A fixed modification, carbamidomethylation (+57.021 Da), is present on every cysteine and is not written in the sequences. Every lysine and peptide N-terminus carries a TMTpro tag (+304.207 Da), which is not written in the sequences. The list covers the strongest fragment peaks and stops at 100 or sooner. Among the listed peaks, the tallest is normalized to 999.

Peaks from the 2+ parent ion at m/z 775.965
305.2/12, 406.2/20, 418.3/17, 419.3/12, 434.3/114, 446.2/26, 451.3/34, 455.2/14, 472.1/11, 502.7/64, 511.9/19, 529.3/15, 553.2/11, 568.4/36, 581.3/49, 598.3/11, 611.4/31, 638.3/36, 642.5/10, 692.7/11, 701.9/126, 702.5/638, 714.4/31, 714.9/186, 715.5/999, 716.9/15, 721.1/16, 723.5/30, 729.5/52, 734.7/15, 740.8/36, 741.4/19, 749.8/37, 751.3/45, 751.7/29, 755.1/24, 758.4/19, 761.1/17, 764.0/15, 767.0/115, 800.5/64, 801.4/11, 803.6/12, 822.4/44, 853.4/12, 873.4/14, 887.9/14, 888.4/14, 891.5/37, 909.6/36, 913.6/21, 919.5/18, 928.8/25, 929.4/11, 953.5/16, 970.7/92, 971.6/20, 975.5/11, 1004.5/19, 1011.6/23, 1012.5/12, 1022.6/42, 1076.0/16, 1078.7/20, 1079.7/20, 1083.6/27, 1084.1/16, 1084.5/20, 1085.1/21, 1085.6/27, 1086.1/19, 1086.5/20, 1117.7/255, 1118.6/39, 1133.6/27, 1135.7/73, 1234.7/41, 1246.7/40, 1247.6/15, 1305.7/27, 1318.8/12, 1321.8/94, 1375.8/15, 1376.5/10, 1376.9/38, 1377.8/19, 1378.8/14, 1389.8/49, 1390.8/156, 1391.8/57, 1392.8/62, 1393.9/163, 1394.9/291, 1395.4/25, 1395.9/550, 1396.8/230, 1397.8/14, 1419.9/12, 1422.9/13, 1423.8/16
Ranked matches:
  EFGLASLIVAAR, firm, 99%
Mods: only the fixed ones; Chemical formula: C65[13C]7H120N16[15N]2O19; Matched intensity: 21%; Taxon: Streptomyces formicae; Residues the ladder does not order: none
Peak assignments: y7+ at 729.5, y8+ at 800.5, y9+ at 913.6, y10+ at 970.7, y11+ at 1117.7, b1+ at 434.3, b2+ at 581.3, b3+ at 638.3, b4+ at 751.3, b5+ at 822.4, b6+ at 909.6, b7+ at 1022.6, b8+ at 1135.7, b9+ at 1234.7, b10+ at 1305.7, b11+ at 1376.9, b6-H2O+ at 891.5, a4+ at 723.5, p-H2O++ at 767.0, y8+ M+1 at 801.4, y10+ M+1 at 971.6, y11+ M+1 at 1118.6, b11+ M+1 at 1377.8

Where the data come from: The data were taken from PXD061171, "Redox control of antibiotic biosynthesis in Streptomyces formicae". The sample derives from Streptomyces formicae. Digestion was done with trypsin. The measurements used Orbitrap Eclipse as the mass spectrometer and CID for fragmentation. Fragment tolerance: 0.5 m/z.